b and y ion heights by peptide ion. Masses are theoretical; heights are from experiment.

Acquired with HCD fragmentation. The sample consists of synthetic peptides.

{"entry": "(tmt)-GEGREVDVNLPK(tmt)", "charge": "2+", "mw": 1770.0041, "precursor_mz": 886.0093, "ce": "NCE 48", "peakList": [[473.328,100,"y2"],[416.234,74,"b2"],[972.495,54,"b7"],[287.192,45,"b1"],[376.276,45,"y1"],[486.751,34,"b7++"],[473.256,29,"b3"],[629.357,22,"b4"],[857.468,18,"b6"],[698.375,15,"b11++"],[758.399,12,"b5"],[593.307,6,"b9++"],[1185.606,6,"b9"],[586.413,5,"y3"]]}

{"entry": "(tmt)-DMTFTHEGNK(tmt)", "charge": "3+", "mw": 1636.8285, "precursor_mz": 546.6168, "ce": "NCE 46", "peakList": [[577.285,100,"b3"],[345.197,65,"b1"],[547.340,60,"y3"],[476.238,56,"b2"],[724.354,52,"b4"],[676.383,36,"y4"],[376.276,32,"y1"],[825.401,24,"b5"],[490.319,14,"y2"],[813.442,4,"y5"],[407.224,2,"y5++"]]}

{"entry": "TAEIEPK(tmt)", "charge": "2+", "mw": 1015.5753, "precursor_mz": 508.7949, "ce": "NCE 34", "peakList": [[473.328,100,"y2"],[302.135,36,"b3"],[173.092,29,"b2"],[602.371,20,"y3"],[376.276,18,"y1"],[715.455,14,"y4"],[844.498,4,"y5"],[415.219,2,"b4"]]}

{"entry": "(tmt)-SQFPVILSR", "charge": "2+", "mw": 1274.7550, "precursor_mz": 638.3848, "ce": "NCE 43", "peakList": [[592.329,100,"b3"],[175.119,67,"y1"],[445.261,58,"b2"],[788.450,48,"b5"],[684.440,34,"y6"],[317.202,32,"b1"],[831.509,19,"y7"],[901.534,18,"b6"],[689.382,14,"b4"],[262.151,8,"y2"],[375.235,8,"y3"],[488.319,8,"y4"],[959.567,7,"y8"]]}